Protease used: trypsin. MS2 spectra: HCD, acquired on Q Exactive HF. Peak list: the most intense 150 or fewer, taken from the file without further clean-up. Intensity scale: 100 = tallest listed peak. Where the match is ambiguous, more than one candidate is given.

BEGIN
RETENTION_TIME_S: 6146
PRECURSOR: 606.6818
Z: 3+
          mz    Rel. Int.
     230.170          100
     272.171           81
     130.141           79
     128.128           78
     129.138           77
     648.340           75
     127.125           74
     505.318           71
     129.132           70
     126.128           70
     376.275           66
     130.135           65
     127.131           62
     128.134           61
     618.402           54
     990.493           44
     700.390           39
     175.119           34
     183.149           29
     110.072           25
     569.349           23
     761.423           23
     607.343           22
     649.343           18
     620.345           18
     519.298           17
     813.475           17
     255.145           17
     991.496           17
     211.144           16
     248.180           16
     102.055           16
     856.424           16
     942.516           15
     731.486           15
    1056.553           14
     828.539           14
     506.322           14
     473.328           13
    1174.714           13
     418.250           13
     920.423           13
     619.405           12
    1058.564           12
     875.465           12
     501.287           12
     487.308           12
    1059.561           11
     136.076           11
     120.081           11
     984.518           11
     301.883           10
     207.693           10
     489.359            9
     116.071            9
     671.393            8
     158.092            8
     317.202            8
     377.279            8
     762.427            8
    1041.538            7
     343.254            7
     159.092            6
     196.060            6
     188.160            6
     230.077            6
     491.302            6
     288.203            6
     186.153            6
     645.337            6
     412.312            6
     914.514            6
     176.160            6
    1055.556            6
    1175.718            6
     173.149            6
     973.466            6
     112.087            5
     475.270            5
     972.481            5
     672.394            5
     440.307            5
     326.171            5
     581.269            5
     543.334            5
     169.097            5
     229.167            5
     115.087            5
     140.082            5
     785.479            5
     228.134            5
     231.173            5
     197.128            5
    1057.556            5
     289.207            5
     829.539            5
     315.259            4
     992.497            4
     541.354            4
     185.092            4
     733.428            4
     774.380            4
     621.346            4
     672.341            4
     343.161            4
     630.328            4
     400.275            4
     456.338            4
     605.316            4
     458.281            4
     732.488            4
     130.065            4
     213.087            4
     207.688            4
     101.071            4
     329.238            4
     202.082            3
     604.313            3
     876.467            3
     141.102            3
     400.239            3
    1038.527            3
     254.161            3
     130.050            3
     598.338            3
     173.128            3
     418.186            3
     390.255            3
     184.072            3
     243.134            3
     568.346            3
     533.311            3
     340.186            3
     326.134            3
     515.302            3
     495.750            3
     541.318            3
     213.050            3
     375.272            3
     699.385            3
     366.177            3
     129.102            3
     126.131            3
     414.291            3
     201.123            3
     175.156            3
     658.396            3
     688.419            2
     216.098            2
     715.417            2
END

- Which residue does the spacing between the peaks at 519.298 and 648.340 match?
  The residue mass of glutamate (E) is 129.043, which matches the gap of 129.042.

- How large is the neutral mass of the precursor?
  Neutral mass: 1817.024 Da; formula: (m/z − 1.00728) × 3.

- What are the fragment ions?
  376.275 y1; 505.318 y2; 618.402 y3; 731.486 y4; 828.539 y5; 317.202 b1; 418.250 b2; 519.298 b3; 648.340 b4; 761.423 b5; 875.465 b6; 990.493 b7; 487.308 y2-H2O; 400.239 b2-H2O; 501.287 b3-H2O; 630.328 b4-H2O; 972.481 b7-H2O; 973.466 b7-NH3; 390.255 a2; 491.302 a3; 620.345 a4; 733.428 a5; 326.171 int DPL; 343.161 int LND; 102.055 imm. E; 230.170 cleaved tag; 126.128 reporter ion; 126.131 reporter ion; 127.125 reporter ion; 127.131 reporter ion; 128.128 reporter ion; 128.134 reporter ion; 129.132 reporter ion; 129.138 reporter ion; 130.135 reporter ion; 130.141 reporter ion; 231.173 cleaved tag isotope; 377.279 y1 isotope; 506.322 y2 isotope; 619.405 y3 isotope; 621.346 a4 isotope; 649.343 b4 isotope; 732.488 y4 isotope; 762.427 b5 isotope; 829.539 y5 isotope; 876.467 b6 isotope; 991.496 b7 isotope; 992.497 b7 2nd isotope

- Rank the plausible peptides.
  * [TMT6plex]-STTELNDPLIEK[TMT6plex] [99%]

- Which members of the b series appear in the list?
  b1, b2, b3, b4, b5, b6 and b7.

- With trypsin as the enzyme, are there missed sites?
  No missed cleavages.